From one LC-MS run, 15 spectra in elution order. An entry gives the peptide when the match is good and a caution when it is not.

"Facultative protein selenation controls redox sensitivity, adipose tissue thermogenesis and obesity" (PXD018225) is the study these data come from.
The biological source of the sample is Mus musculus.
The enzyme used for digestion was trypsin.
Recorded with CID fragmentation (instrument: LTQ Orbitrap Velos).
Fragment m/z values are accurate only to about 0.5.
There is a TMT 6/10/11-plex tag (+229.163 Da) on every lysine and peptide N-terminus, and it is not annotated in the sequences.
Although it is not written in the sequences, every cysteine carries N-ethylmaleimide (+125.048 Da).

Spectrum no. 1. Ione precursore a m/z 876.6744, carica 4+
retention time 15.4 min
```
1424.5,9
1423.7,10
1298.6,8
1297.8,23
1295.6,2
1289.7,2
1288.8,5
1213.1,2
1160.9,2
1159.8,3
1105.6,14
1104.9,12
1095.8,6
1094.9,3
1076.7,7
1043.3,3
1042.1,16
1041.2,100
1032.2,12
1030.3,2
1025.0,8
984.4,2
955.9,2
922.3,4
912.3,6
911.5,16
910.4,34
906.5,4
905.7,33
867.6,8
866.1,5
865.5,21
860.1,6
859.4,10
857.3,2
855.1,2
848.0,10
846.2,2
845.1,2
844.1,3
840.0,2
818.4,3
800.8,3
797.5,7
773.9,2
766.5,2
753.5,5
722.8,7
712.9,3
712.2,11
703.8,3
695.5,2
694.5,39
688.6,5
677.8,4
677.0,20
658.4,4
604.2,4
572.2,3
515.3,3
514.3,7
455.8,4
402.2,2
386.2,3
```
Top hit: GDP(ox)GPAGLP(ox)GSQGAP(ox)GTP(ox)GPVGAP(ox)GDAGQRGEP(ox)GSR (long shot)
Peak identities: 402.2 -> b2+ | 572.2 -> b4+ | 658.4 -> y13++ | 677.0 -> b13++ | 694.5 -> y22+++ | 848.0 -> b17++ | 859.4 -> y28-H2O+++ | 865.5 -> y28+++ | 905.7 -> y19++ | 910.4 -> b8+ | 911.5 -> b8+ iso1 | 955.9 -> y20++ | 984.4 -> y21++ | 1032.2 -> y22-H2O++ | 1041.2 -> y22++ | 1076.7 -> y23++ | 1104.9 -> y24++ | 1295.6 -> b12+ | 1297.8 -> y28++ | 1423.7 -> b14+ | 1424.5 -> b14+ iso1

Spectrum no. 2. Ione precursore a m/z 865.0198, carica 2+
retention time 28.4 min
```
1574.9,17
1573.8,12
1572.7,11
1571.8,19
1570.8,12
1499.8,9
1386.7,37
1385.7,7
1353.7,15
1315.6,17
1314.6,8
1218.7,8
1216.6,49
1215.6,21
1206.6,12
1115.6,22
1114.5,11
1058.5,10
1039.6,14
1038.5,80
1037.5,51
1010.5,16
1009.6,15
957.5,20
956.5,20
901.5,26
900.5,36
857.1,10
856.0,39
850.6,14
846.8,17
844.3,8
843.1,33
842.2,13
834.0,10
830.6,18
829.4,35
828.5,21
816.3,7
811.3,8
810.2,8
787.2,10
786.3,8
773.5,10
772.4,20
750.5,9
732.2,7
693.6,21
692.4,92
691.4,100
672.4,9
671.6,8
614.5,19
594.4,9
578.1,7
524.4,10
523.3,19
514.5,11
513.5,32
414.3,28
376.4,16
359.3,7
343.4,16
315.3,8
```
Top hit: IAVTGTGAHPAFK selected as M+1 (near certain)
Modified residues: only the fixed ones; Matched intensity: 44%; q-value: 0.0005
Peak identities: 315.3 -> a1+ | 343.4 -> b1+ | 359.3 -> y1-NH3+ | 376.4 -> y1+ | 414.3 -> b2+ | 513.5 -> b3+ | 514.5 -> b3+ iso1 | 523.3 -> y2+ | 594.4 -> y3+ | 614.5 -> b4+ | 671.6 -> b5+ | 691.4 -> y4+ | 772.4 -> b6+ | 773.5 -> b6+ iso1 | 828.5 -> y5+ | 829.4 -> b7+ | 830.6 -> b7+ iso1 | 900.5 -> b8+ | 901.5 -> b8+ iso1 | 956.5 -> y7+ | 1009.6 -> a9+ | 1037.5 -> b9+ | 1114.5 -> y9+ | 1215.6 -> y10+ | 1314.6 -> y11+ | 1385.7 -> y12+

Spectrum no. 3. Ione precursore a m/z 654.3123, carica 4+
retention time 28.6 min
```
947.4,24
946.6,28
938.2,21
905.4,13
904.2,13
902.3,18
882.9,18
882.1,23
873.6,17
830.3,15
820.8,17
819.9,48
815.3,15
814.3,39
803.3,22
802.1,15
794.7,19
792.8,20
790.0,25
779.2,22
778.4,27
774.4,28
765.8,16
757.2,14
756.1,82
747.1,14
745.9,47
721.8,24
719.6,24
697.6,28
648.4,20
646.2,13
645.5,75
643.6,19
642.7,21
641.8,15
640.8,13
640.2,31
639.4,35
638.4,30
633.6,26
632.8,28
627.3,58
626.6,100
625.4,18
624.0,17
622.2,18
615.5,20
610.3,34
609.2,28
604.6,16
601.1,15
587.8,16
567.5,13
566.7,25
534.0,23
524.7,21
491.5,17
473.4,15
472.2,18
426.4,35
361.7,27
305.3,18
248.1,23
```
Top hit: no confident match

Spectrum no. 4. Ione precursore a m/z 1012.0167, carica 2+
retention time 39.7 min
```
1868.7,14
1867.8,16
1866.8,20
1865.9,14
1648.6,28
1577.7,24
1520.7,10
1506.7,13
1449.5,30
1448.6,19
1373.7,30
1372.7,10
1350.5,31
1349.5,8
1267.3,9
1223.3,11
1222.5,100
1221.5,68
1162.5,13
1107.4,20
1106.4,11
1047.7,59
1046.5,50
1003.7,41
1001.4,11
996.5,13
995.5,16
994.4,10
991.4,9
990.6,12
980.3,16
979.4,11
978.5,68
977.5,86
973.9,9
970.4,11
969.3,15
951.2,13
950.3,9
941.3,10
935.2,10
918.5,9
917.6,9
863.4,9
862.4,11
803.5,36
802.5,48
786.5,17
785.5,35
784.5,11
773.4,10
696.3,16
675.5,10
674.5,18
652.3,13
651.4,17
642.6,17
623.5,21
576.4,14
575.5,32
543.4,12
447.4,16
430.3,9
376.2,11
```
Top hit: Q(-nh3)YFPNDEDQVGAAK (likely)
Peak identities: 376.2 -> y1+ | 430.3 -> y2-NH3+ | 447.4 -> y2+ | 575.5 -> y4+ | 576.4 -> y4+ iso1 | 651.4 -> b3+ | 674.5 -> y5+ | 675.5 -> y5+ iso1 | 784.5 -> y6-H2O+ | 785.5 -> y6-NH3+ | 786.5 -> y6-NH3+ iso1 | 802.5 -> y6+ | 862.4 -> b5+ | 917.6 -> y7+ | 977.5 -> b6+ | 978.5 -> b6+ iso1 | 1046.5 -> y8+ | 1106.4 -> b7+ | 1221.5 -> b8+ | 1349.5 -> b9+ | 1372.7 -> y11+ | 1448.6 -> b10+

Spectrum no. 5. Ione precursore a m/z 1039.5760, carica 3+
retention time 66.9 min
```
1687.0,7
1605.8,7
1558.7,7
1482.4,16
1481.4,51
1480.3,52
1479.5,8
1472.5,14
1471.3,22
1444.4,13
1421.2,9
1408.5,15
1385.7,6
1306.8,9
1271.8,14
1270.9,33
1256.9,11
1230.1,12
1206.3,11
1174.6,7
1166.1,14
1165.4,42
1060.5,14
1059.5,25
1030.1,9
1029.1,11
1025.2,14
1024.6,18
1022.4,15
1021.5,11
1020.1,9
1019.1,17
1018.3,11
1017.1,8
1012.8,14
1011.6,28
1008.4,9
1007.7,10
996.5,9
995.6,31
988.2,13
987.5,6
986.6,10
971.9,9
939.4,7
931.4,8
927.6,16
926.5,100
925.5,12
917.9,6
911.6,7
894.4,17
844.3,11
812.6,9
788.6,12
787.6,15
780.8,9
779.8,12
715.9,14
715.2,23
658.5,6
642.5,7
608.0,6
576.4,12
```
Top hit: AKEPTTQITEEVRDQLLEASAATR selected as M+1 (near certain)
Modified residues: only the fixed ones; Matched intensity: 32%; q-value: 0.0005
Peak identities: 576.4 -> y6+ | 608.0 -> b7++ | 658.5 -> b2+ | 715.9 -> y13++ | 779.8 -> y14++ or b10++ | 787.6 -> b3+ | 844.3 -> y15++ or b11++ | 931.4 -> y9+ | 939.4 -> y23+++ | 971.9 -> b13++ | 1029.1 -> b14++ | 1059.5 -> y10+ | 1060.5 -> y10+ iso1 | 1165.4 -> y21++ | 1174.6 -> y11+ | 1206.3 -> b17++ | 1230.1 -> y22++ | 1270.9 -> b18++ | 1385.7 -> b21++ | 1408.5 -> y23++ | 1421.2 -> b22++ | 1471.3 -> b23++ | 1558.7 -> y14+ | 1687.0 -> b11+

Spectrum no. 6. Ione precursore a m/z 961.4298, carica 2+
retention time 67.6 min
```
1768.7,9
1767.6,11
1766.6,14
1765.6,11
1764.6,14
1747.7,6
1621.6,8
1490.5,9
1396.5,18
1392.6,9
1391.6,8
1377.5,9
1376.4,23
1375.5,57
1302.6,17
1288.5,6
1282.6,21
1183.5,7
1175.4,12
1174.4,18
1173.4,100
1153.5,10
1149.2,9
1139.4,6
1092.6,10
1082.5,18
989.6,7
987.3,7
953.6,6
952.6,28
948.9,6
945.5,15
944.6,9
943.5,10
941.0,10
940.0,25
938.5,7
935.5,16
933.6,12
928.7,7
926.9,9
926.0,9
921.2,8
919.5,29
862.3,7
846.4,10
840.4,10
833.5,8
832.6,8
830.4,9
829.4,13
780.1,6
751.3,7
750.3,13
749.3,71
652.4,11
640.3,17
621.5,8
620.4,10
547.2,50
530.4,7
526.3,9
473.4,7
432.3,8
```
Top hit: AMDSDWFAQ(deam)NYMGR (near certain)
Modified residues: deamidation on Q9; Matched intensity: 55%; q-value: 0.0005
Peak identities: 432.3 -> b2+ | 526.3 -> y4+ | 547.2 -> b3+ | 640.3 -> y5+ | 749.3 -> b5+ | 750.3 -> b5+ iso1 | 840.4 -> y7+ | 935.5 -> b6+ | 952.6 -> p-H2O++ | 987.3 -> y8+ | 1082.5 -> b7+ | 1153.5 -> b8+ | 1173.4 -> y9+ | 1174.4 -> y9+ iso1 | 1282.6 -> b9+ | 1288.5 -> y10+ | 1375.5 -> y11+ | 1376.4 -> y11+ iso1 | 1396.5 -> b10+ | 1490.5 -> y12+ | 1621.6 -> y13+ | 1747.7 -> b13+

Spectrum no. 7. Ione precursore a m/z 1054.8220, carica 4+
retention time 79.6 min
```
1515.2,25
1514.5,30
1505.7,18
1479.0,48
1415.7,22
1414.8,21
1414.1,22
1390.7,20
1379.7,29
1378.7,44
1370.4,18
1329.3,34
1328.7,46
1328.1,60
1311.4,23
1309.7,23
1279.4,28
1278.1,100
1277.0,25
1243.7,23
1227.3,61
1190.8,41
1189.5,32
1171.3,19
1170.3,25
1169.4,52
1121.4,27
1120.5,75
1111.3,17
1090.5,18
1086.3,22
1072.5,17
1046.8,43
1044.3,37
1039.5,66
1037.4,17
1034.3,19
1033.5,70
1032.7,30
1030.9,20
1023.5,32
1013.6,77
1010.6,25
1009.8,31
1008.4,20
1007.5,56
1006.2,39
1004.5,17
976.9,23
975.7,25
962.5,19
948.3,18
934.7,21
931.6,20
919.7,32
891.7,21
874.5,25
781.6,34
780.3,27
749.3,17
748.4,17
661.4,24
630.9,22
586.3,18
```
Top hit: GSASESPSASVAEATTTDVQ(deam)VTPTALLQLDREQIRK (toss-up); or GSASESPSASVAEATTTDVQVTPTALLQLDREQIRK selected as M+1 (long shot); or GSASESPSASVAEATTTDVQVTPTALLQLDREQ(deam)IRK (long shot); or GSASESPSASVAEATTTDVQVTPTALLQ(deam)LDREQIRK (long shot)
Peak identities, taking the likeliest candidate: 661.4 -> b5+ | 748.4 -> b6+ | 780.3 -> y18+++ | 919.7 -> y22+++ | 1006.2 -> y15++ | 1072.5 -> b10-H2O+ | 1090.5 -> b10+ | 1189.5 -> b11+ | 1227.3 -> y19++ | 1278.1 -> y20++ | 1328.1 -> y21++ | 1378.7 -> y22++ | 1414.8 -> y9+ | 1415.7 -> y9+ iso1 | 1479.0 -> y24++ | 1514.5 -> y25++

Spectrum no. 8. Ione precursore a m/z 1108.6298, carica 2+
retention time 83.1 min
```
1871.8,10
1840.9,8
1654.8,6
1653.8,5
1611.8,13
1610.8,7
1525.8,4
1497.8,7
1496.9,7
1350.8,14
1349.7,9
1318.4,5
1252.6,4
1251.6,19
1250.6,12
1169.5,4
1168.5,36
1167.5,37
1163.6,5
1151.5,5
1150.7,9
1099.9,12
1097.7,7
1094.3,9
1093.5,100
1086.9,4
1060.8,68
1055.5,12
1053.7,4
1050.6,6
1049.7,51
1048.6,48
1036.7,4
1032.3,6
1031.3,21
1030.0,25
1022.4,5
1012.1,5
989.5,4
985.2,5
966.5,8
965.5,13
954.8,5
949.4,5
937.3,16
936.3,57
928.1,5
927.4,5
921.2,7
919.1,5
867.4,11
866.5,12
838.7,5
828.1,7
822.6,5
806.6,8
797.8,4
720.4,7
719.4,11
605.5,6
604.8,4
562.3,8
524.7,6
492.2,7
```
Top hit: DFIN(deam)FVSDKEWK (toss-up); or DFINFVSDKEWK selected as M+1 (toss-up)
A deamidated peptide is hard to tell from a heavier isotope of the unmodified one.
Peak identities, taking the likeliest candidate: 492.2 -> b2+ | 562.3 -> y2+ | 806.6 -> y9++ | 867.4 -> b5+ | 936.3 -> y11++ | 949.4 -> b6-NH3+ | 1048.6 -> y4+ | 1099.9 -> p-H2O++ | 1163.6 -> y5+ | 1250.6 -> y6+ | 1349.7 -> y7+ | 1496.9 -> y8+ | 1497.8 -> a9+ | 1525.8 -> b9+ | 1611.8 -> y9+ | 1654.8 -> b10+ | 1840.9 -> b11+ | 1871.8 -> y11+

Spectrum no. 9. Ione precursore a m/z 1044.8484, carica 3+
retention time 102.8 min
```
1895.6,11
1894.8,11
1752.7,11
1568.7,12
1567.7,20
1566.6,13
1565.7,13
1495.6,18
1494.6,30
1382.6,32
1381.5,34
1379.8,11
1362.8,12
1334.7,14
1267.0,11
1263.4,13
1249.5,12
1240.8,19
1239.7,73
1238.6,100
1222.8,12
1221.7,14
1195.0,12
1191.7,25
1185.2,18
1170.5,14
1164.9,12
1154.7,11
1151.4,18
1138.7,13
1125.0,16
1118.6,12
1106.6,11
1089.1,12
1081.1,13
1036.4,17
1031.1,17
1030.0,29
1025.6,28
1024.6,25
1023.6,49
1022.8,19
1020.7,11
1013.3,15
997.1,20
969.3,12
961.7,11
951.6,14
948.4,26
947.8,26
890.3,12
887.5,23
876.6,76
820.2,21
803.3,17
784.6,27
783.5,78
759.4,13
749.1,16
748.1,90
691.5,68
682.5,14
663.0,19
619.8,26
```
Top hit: SEQEEYEAEGIAWE(me)PVQYFNNK (toss-up)
Peak identities: 619.8 -> y8++ | 691.5 -> y9++ or b10++ | 748.1 -> b11++ | 783.5 -> b12++ | 820.2 -> y11++ | 876.6 -> y12++ or b13++ | 947.8 -> b14++ | 1151.4 -> y17++ | 1191.7 -> b18++ | 1238.6 -> y8+ | 1239.7 -> y8+ iso1 | 1381.5 -> b10+ | 1382.6 -> b10+ iso1 | 1494.6 -> b11+ | 1495.6 -> b11+ iso1 | 1565.7 -> b12+ | 1566.6 -> b12+ iso1 | 1567.7 -> y10+ | 1568.7 -> y10+ iso1 | 1894.8 -> b14+ | 1895.6 -> b14+ iso1

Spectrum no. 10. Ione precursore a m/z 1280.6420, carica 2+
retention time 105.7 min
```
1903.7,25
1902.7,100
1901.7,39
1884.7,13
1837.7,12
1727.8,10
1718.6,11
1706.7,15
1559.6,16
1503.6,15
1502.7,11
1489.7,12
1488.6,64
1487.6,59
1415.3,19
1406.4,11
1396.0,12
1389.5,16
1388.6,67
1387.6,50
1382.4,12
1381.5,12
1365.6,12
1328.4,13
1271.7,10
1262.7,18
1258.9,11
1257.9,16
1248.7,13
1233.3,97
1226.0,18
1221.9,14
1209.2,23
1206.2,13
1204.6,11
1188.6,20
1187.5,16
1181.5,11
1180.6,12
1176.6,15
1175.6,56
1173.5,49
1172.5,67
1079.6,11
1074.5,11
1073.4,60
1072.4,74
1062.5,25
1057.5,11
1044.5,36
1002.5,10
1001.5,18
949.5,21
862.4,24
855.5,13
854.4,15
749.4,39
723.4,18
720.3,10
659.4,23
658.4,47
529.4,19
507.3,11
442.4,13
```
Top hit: VLSEPSSQ(deam)DSLDAFMSEMK (toss-up)
Peak identities: 442.4 -> b2+ | 507.3 -> y2+ | 529.4 -> b3+ | 658.4 -> b4+ | 659.4 -> b4+ iso1 | 723.4 -> y4+ | 854.4 -> y5+ | 1001.5 -> y6+ | 1002.5 -> y6+ iso1 | 1072.4 -> y7+ | 1073.4 -> y7+ iso1 | 1187.5 -> y8+ | 1271.7 -> p-H2O++ | 1387.6 -> y10+ | 1488.6 -> b12+ | 1489.7 -> b12+ iso1 | 1502.7 -> y11+ | 1559.6 -> b13+ | 1706.7 -> b14+ | 1718.6 -> y13+ | 1837.7 -> b15+ | 1902.7 -> y15+ | 1903.7 -> y15+ iso1

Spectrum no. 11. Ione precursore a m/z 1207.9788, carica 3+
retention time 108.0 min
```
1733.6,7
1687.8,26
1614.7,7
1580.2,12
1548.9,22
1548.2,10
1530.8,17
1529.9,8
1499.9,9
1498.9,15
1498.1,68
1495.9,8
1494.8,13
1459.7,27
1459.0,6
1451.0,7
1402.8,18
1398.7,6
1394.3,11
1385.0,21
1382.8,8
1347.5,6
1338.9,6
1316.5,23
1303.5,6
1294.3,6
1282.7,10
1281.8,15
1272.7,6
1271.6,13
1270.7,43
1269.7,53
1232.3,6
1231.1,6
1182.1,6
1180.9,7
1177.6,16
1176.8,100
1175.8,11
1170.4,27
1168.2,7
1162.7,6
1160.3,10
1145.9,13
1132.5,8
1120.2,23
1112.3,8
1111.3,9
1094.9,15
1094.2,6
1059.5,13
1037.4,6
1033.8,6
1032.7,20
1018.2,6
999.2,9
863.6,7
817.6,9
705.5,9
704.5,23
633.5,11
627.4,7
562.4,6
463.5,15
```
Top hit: EVESVTPEHCIFASN(-nh3)TSALPINQIAAVSK (long shot)
Peak identities: 463.5 -> y2+ | 562.4 -> y3+ | 633.5 -> y4+ | 704.5 -> y5+ | 705.5 -> y5+ iso1 | 817.6 -> y6+ | 863.6 -> b12++ | 1032.7 -> b16-H2O++ | 1059.5 -> y8+ | 1168.2 -> b19-H2O++ | 1176.8 -> b19++ | 1269.7 -> y10+ | 1270.7 -> y10+ iso1 | 1382.8 -> y11+ | 1394.3 -> b23-H2O++ | 1459.7 -> b24++ | 1530.8 -> b26++ | 1580.2 -> b27++ | 1614.7 -> b28-H2O++

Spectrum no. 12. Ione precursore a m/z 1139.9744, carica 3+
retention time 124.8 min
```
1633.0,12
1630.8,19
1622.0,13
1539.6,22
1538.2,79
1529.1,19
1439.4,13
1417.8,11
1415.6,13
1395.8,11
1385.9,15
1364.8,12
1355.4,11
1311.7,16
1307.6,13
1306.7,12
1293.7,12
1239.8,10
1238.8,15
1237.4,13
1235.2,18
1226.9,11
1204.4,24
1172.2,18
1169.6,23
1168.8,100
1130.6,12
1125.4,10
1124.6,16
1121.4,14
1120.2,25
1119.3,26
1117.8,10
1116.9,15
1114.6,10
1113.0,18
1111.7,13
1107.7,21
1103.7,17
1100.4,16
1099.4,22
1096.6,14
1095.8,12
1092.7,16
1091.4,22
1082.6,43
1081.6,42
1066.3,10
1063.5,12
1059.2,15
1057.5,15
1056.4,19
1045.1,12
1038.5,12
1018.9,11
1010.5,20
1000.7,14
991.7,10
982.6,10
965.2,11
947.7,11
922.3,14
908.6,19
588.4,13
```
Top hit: LPCQTLAPGPELGPSTAELKLEALTQR selected as M+1 (very likely)
Modified residues: only the fixed ones; Matched intensity: 36%; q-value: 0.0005
Peak identities: 588.4 -> y5+ | 908.6 -> b15++ | 922.3 -> y15++ | 1010.5 -> b6+ | 1059.2 -> b18++ | 1063.5 -> b7-H2O+ | 1081.6 -> b7+ | 1082.6 -> y18-H2O++ | 1168.8 -> y20++ | 1204.4 -> y21++ | 1311.7 -> y23++ | 1415.6 -> b22++ | 1538.2 -> y26++ | 1622.0 -> b26++

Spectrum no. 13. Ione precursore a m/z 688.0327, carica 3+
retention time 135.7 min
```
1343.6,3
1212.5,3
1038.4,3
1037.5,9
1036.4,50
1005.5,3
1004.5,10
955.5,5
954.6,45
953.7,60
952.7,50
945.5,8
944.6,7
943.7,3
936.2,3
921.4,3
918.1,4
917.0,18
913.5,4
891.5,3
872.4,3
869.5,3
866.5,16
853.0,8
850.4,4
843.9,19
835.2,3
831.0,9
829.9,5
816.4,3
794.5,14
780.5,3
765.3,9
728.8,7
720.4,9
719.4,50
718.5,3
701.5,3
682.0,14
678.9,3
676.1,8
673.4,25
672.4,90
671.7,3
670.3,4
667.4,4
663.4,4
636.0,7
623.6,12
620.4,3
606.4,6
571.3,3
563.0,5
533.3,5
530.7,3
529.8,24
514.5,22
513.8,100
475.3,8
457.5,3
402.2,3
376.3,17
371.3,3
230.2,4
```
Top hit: TAMSVMADLGDLMVK plus a sodium ion in place of a proton (+21.982 Da), site not determined (very likely)
Peak identities: 376.3 -> y1+ | 402.2 -> b2+ | 475.3 -> y2+ | 513.8 -> y7++ | 533.3 -> b3+ | 571.3 -> y8++ | 606.4 -> y3+ | 620.4 -> b4+ | 672.4 -> y10++ or b11++ | 682.0 -> p-H2O+++ | 719.4 -> y4+ or b5+ | 728.8 -> b12++ | 765.3 -> y12++ | 794.5 -> b13++ | 831.0 -> y13++ | 843.9 -> b14++ | 850.4 -> b6+ | 866.5 -> y14++ | 913.5 -> y6+ | 921.4 -> b7+ | 1036.4 -> b8+ | 1037.5 -> b8+ iso1 | 1212.5 -> y9+

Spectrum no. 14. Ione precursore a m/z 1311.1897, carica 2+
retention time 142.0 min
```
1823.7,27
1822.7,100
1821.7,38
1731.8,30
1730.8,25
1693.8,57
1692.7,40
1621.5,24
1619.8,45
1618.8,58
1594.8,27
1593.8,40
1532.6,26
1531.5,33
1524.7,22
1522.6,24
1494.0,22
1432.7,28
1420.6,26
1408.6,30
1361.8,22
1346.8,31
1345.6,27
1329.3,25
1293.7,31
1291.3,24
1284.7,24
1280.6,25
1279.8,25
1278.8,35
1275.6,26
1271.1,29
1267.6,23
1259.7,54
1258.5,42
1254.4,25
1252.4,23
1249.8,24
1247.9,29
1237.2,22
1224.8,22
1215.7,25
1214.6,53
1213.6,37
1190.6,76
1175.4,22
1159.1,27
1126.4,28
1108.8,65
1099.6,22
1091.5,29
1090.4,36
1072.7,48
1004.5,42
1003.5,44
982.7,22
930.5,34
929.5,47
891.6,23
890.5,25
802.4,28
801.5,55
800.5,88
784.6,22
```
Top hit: EAISEMISWMN(deam)AVEPQAAGK (very likely)
Modified residues: deamidation on N11; Matched intensity: 38%
Peak identities: 800.5 -> y6+ | 801.5 -> y6+ iso1 | 890.5 -> b6+ | 929.5 -> y7+ | 930.5 -> y7+ iso1 | 1003.5 -> b7+ | 1090.4 -> b8+ | 1091.5 -> b8+ iso1 | 1099.6 -> y9+ | 1214.6 -> y10+ | 1215.7 -> y10+ iso1 | 1258.5 -> b9-H2O+ | 1345.6 -> y11+ | 1522.6 -> b11+ | 1593.8 -> b12+ | 1594.8 -> b12+ iso1 | 1618.8 -> y13+ | 1619.8 -> y13+ iso1 | 1692.7 -> b13+ | 1731.8 -> y14+ | 1821.7 -> b14+

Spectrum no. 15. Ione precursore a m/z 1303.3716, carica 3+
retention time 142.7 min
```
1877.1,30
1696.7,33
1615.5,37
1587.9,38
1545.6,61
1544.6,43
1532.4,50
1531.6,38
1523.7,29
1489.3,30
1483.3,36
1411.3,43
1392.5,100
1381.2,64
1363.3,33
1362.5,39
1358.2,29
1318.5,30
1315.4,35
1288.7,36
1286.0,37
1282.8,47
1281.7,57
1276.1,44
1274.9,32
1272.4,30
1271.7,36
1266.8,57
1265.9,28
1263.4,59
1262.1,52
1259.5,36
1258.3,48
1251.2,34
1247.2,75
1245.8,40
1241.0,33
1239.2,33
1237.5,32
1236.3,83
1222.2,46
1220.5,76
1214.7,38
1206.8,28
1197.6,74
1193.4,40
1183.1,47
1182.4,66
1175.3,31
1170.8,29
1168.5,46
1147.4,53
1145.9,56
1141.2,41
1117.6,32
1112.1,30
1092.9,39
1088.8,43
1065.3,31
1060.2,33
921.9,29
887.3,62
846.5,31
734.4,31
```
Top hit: STVLSEPVLFLKPSTAYAPEGSPVLMPAYCR selected as M+1 (toss-up)
Peak identities: 734.4 -> y5+ | 846.5 -> b6+ | 887.3 -> b12++ | 1065.3 -> b16++ | 1182.4 -> b18++ | 1318.5 -> y11+ | 1358.2 -> b22-H2O++ | 1531.6 -> y25++ | 1544.6 -> y13+ | 1587.9 -> b26++